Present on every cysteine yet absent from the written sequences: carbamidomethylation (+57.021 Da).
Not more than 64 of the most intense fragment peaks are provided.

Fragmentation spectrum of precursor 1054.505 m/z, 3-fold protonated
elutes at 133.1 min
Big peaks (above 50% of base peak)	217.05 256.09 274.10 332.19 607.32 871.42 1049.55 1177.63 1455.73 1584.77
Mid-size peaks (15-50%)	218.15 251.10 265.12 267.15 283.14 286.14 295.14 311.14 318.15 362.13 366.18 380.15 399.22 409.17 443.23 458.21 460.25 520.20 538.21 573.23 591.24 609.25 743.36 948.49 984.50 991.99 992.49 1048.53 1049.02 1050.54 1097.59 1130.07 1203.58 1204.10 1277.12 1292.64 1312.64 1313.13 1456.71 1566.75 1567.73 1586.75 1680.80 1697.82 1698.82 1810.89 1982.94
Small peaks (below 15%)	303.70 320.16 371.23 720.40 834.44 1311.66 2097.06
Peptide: ASDYTAFFYLGDLIEYDKTNNIFQNAK (firm)
Modified residues: none | Theoretical neutral mass: 3160.5029 Da | Matched intensity: 73% | Source protein: Phosphate import ATP-binding protein PstB 2 (pstB2, Q8DU23) | Location: 228-254 | Taxon: Streptococcus mutans | Neutral mass: 3160.493 Da
Fragment annotation:
y2 218.15
b3-18 256.09
internal YT 265.12
internal FF-28 267.15
b3 274.10
internal FY-28 283.14
internal LGD 286.14
internal FF 295.14
internal FY 311.14
internal TAF 320.16
y3 332.19
internal AFF 366.18
internal LGDL 399.22
y4-17 443.23
internal FFY 458.21
y4 460.25
b5-18 520.20
b5 538.21
b6-18 591.24
y5 607.32
b6 609.25
y6 720.40
y7 834.44
y8 948.49
y17^2 991.99
y17^2 isotope 992.49
y18^2 1048.53
y18^2 isotope 1049.02
y9 1049.55
y19^2 1130.07
y10 1177.63
y20^2 1203.58
y21^2 1277.12
y11 1292.64
y22^2 1312.64
y12 1455.73
y13-18 1566.75
y13-17 1567.73
y13 1584.77
y14-17 1680.80
y14 1697.82
y14 isotope 1698.82
y17 1982.94

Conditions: Sample origin: Streptococcus mutans serotype C. Protein cleavage by trypsin. The mass spectrometer was Q Exactive HF.